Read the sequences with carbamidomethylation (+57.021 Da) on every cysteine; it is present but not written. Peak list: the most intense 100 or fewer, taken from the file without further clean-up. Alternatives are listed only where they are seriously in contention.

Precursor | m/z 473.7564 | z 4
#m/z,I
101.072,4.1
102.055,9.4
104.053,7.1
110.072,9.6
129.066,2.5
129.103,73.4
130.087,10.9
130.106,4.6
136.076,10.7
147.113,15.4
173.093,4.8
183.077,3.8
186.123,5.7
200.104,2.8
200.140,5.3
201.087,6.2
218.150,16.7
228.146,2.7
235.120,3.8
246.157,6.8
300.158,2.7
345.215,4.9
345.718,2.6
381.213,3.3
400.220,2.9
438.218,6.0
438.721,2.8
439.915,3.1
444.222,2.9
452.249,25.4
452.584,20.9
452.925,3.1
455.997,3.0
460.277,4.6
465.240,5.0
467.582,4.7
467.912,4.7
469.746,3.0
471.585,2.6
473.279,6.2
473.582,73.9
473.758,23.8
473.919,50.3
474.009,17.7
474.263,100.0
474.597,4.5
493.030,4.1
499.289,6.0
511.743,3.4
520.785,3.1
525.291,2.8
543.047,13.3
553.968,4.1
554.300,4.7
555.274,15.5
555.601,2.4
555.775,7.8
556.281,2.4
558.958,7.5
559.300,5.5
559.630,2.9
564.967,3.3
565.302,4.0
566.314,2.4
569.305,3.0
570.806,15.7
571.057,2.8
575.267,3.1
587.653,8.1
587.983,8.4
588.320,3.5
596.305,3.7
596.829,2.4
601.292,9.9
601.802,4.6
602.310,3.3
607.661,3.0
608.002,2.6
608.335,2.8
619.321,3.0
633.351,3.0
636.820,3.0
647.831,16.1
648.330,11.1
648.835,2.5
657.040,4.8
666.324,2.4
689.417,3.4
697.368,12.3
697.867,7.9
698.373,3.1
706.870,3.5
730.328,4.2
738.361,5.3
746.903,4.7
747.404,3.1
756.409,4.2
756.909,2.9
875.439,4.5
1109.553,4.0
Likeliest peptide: SLLNAVANDGGWIYLGTK
Conf.: 45%
Not ruled out: M(+15.99)AARLQRPGLVSSSSTSK, 5%
The fragments do not clearly separate these candidates.
Measured neutral mass: 1890.996 Da
Peak identities (best match): [(129.103, "y1-18"), (130.087, "y1-17"), (130.106, "y1-18 M+1"), (136.076, "Y immonium"), (147.113, "y1"), (499.289, "b5"), (555.274, "y10^2"), (555.775, "y10^2 M+1"), (556.281, "y10^2 M+2"), (647.831, "y12^2"), (648.330, "y12^2 M+1"), (648.835, "y12^2 M+2"), (697.368, "y13^2"), (697.867, "y13^2 M+1"), (698.373, "y13^2 M+2"), (1109.553, "y10")]

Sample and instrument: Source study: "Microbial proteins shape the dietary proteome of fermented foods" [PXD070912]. Sample details: material: tempeh; extract: SDS lysate, S-Trap tryptic peptides. Protein digestion was performed with trypsin. Spectra were acquired by HCD fragmentation; the instrument was Orbitrap Exploris 480.